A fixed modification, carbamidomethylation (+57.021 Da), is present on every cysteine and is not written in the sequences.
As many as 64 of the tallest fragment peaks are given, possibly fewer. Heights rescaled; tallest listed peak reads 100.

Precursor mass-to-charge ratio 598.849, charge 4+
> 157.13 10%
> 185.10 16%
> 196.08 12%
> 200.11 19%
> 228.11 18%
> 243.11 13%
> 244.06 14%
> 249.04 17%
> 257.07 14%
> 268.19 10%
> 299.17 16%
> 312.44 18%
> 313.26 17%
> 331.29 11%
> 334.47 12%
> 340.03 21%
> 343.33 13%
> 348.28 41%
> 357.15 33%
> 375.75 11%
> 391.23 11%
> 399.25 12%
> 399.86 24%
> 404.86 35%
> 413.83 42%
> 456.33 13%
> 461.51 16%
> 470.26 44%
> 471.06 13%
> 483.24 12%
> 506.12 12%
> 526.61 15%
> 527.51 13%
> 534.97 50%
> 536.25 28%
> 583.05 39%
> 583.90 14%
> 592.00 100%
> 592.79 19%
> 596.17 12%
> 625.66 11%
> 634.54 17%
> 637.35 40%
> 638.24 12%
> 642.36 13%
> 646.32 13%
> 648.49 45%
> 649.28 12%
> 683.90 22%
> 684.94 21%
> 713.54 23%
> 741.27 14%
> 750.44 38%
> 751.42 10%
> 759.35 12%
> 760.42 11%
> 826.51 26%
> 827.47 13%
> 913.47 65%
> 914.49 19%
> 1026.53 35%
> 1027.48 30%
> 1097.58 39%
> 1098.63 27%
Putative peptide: K[Label:13C(6)15N(2)]R[Label:13C(6)15N(4)]PNQALLENIALYLTHMLK[Label:13C(6)15N(2)]
Conf.: confident, 99%
PTMs: a heavy SILAC label on K1, a heavy SILAC label on R2 and a heavy SILAC label on K20
Elemental formula: C89[13C]18H180N22[15N]8O28S
Matched intensity: 56%
Backbone bonds with an ion: 14 of 19
Organism: Homo sapiens
Residues whose order the peaks leave open: K1-Q5, L19-K20
Fragment matches:
> 157.13 10% ?
> 185.10 16% ?
> 196.08 12% ?
> 200.11 19% y3(2+)
> 228.11 18% ?
> 243.11 13% ?
> 244.06 14% ?
> 249.04 17% ?
> 257.07 14% ?
> 268.19 10% y2
> 299.17 16% ?
> 312.44 18% ?
> 313.26 17% ?
> 331.29 11% ?
> 334.47 12% ?
> 340.03 21% ?
> 343.33 13% ?
> 348.28 41% ?
> 357.15 33% b6(2+)
> 375.75 11% y6(2+)
> 391.23 11% ?
> 399.25 12% y3
> 399.86 24% ?
> 404.86 35% ?
> 413.83 42% b7(2+)
> 456.33 13% ?
> 461.51 16% ?
> 470.26 44% b8(2+)
> 471.06 13% ?
> 483.24 12% ?
> 506.12 12% ?
> 526.61 15% ?
> 527.51 13% ?
> 534.97 50% b9(2+)
> 536.25 28% y4
> 583.05 39% b10-H2O(2+)
> 583.90 14% ?
> 592.00 100% b10(2+)
> 592.79 19% ?
> 596.17 12% ?
> 625.66 11% ?
> 634.54 17% ?
> 637.35 40% y5
> 638.24 12% y5 M+1
> 642.36 13% b5
> 646.32 13% ?
> 648.49 45% b11(2+)
> 649.28 12% ?
> 683.90 22% b12(2+)
> 684.94 21% ?
> 713.54 23% ?
> 741.27 14% ?
> 750.44 38% y6
> 751.42 10% y6 M+1
> 759.35 12% ?
> 760.42 11% ?
> 826.51 26% b7
> 827.47 13% b7 M+1
> 913.47 65% y7
> 914.49 19% y7 M+1
> 1026.53 35% y8
> 1027.48 30% ?
> 1097.58 39% y9
> 1098.63 27% y9 M+1

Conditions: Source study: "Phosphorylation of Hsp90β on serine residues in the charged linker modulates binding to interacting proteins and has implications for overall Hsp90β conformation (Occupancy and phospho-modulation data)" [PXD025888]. The biological material was derived from Homo sapiens. Instrument | Orbitrap Fusion. MS2 resolution: low (0.5 m/z tolerance).